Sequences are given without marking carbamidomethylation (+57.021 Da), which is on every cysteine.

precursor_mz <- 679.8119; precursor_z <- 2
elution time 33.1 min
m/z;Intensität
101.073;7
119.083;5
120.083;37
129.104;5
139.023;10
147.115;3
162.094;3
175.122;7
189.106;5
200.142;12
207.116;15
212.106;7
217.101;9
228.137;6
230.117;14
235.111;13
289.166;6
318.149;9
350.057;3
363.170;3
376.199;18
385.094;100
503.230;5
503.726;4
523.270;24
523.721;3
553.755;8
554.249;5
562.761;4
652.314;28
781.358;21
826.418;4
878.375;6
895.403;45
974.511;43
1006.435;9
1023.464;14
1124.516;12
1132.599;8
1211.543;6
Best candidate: FSTQNEEFSNR, 99%
Mods: none
Monoisotopic mass: 1357.5899 Da
Precursor error: +14.3 ppm
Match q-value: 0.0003
Residues the ladder does not order: none
Peaks accounted for: 101.073 is imm(Q) | 120.083 is imm(F) | 175.122 is y1+ | 207.116 is a2+ | 212.106 is int(TQ-H2O) | 217.101 is b2-H2O+ | 230.117 is int(TQ) | 235.111 is b2+ | 289.166 is y2+ | 318.149 is b3-H2O+ | 376.199 is y3+ | 503.230 is y8-H2O++ | 503.726 is y8-NH3++ | 523.270 is y4+ | 553.755 is y9-H2O++ | 554.249 is y9-NH3++ | 562.761 is y9++ | 652.314 is y5+ | 781.358 is y6+ | 878.375 is y7-NH3+ | 895.403 is y7+ | 1006.435 is y8-NH3+ | 1023.464 is y8+ | 1124.516 is y9+ | 1211.543 is y10+

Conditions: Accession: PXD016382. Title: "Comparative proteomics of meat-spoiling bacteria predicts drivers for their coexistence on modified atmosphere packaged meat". Sample conditions: material: bacterial cells; medium: meat simulation medium; time: exponential growth phase. Proteolysis was carried out with trypsin. Fragmentation: HCD; instrument: Q Exactive HF-X.